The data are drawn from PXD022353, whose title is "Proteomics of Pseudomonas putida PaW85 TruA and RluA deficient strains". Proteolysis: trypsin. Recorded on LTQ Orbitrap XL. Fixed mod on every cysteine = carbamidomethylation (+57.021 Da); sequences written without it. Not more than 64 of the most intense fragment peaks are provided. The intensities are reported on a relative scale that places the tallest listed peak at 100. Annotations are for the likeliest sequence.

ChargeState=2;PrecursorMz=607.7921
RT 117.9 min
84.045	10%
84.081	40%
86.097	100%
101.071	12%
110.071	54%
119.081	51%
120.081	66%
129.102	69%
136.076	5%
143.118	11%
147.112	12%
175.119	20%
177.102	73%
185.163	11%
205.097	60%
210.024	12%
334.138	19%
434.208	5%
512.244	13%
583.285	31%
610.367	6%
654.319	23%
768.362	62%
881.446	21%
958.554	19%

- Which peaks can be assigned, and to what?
  175.119 y1 +R | 512.244 y4 +SSY | 583.285 y5 +A | 654.319 y6 +A | 768.362 y7 +N | 881.446 y8 +L | 205.097 b2 +GF | 334.138 b3 +E | 177.102 a2 | 84.045 immonium E-H2O | 86.097 immonium L/I | 120.081 immonium F | 136.076 immonium Y

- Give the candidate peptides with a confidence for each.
  GFELNAASSYR (0.99)

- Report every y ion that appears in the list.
  y1, y4, y5, y6, y7 and y8.

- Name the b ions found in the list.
  b2 and b3.

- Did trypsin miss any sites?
  It has none.